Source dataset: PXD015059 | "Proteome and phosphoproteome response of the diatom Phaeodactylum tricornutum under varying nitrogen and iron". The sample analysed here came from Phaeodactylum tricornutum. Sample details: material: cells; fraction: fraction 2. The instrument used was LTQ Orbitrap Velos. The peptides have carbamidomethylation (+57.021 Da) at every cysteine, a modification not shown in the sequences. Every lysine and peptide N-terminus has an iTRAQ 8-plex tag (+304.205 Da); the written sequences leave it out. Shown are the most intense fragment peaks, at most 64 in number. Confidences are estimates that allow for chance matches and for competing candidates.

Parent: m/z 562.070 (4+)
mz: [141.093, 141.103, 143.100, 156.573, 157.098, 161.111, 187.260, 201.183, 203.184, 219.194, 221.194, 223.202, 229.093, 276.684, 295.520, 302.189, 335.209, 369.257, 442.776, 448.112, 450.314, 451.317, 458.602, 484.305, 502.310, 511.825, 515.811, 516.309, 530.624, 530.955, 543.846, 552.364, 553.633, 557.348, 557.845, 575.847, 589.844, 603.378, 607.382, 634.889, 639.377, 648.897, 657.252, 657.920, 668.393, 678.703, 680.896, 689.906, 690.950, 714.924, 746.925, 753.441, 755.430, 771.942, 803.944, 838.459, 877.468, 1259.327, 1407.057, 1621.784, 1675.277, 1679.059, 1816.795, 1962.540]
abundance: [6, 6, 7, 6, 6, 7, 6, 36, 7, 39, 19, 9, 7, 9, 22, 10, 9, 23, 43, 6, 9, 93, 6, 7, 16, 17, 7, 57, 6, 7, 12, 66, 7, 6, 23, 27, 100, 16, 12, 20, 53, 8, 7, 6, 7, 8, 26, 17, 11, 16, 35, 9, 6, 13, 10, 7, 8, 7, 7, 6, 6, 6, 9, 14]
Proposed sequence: KM[+15.9949]FFVTNNSTK
Conf.: confident
PTMs: oxidation on M2; Chemical formula: C80[13C]21H165N24[15N]3O27S; Calculated mass: 2244.2705 Da; Explained intensity: 46%; Neutral mass: 2244.251 Da; Residues whose order the peaks leave open: V5-T6
Peak annotations: 229.093 NN internal, 276.684 y2²⁺, 369.257 b1²⁺, 442.776 b2²⁺, 451.317 y1, 516.309 b3²⁺, 552.364 y2, 589.844 b4²⁺, 680.896 b6-H2O²⁺, 689.906 b6²⁺, 746.925 b7²⁺, 753.441 y4, 803.944 b8²⁺, 838.459 b9-H2O²⁺